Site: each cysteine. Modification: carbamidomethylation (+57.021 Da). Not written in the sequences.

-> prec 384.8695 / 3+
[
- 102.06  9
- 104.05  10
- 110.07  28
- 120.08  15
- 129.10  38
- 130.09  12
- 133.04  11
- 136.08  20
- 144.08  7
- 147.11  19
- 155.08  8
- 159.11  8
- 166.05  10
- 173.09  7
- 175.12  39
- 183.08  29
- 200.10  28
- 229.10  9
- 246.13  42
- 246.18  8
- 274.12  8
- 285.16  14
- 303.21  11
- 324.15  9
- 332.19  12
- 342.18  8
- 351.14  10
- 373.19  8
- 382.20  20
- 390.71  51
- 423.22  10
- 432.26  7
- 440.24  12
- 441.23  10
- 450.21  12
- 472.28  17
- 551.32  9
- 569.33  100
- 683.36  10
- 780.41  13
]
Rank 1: CIVPNHEKR
Estimated probability: 0.99
Calculated monoisotopic mass: 1151.5870 Da
Matched intensity: 41%
Bonds covered: 7 of 8
From protein: Myosin-14 (Myh14, Q6URW6)
Neutral mass: 1151.587 Da
Order taken from the database: C1-I2
Fragment annotation: 175.12: y1, 303.21: y2, 432.26: y3, 285.16: y4^2+, 683.36: y5, 342.18: y5^2+, 780.41: y6, 390.71: y6^2+, 440.24: y7^2+, 274.12: b2, 373.19: b3, 382.20: y6-17^2+, 133.04: a1, 246.13: a2, 102.06: imm E, 110.07: imm H

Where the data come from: Source organism: Mus musculus. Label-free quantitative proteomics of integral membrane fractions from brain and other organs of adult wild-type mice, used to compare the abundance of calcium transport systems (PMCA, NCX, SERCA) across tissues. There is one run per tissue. Conditions of this sample: genotype: wild type; material: intestine; extract: integral membrane fraction (carbonate-extracted); time: adult. Digest: trypsin.